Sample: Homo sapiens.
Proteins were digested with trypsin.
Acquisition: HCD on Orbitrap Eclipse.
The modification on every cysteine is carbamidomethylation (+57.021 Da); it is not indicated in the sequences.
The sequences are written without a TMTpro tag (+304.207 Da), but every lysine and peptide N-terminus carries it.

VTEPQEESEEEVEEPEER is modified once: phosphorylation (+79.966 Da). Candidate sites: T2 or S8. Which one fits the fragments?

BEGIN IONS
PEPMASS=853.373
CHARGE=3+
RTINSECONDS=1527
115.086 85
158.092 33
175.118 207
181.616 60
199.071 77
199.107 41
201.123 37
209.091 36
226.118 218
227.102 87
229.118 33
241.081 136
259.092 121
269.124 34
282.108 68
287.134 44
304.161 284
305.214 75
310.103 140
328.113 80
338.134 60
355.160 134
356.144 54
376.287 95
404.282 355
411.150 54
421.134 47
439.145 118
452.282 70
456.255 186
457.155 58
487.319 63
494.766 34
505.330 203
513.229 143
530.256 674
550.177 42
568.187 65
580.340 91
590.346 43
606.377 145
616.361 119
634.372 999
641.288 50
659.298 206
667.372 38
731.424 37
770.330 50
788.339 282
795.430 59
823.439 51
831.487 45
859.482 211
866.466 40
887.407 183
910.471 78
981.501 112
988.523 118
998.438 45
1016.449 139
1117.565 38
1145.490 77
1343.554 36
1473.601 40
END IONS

The modified site is S8, giving VTEPQEES(ph)EEEVEEPEER. Localization to S8 is in line with b2 at 505.330, b3 at 634.372 and b5 at 859.482; localization to T2 is not.

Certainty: 0.99
What each peak is: 175.118 -> y1, 304.161 -> y2, 530.256 -> y4, 659.298 -> y5, 788.339 -> y6, 887.407 -> y7, 1016.449 -> y8, 1145.490 -> y9, 404.282 -> b1, 505.330 -> b2, 634.372 -> b3, 731.424 -> b4, 859.482 -> b5, 988.523 -> b6, 1117.565 -> b7, 158.092 -> y1-NH3, 287.134 -> y2-NH3, 513.229 -> y4-NH3, 641.288 -> y5-H2O, 770.330 -> y6-H2O, 998.438 -> y8-H2O, 1343.554 -> y11-H3PO4, 487.319 -> b2-H2O, 616.361 -> b3-H2O, 376.287 -> a1, 606.377 -> a3, 831.487 -> a5, 199.107 -> int EP-CO, 201.123 -> int EV-CO, 209.091 -> int EP-H2O, 226.118 -> int PQ, 227.102 -> int EP, 229.118 -> int EV, 241.081 -> int EE-H2O, 259.092 -> int EE, 338.134 -> int EEP-H2O, 355.160 -> int EPQ, 356.144 -> int EEP, 305.214 -> intact tag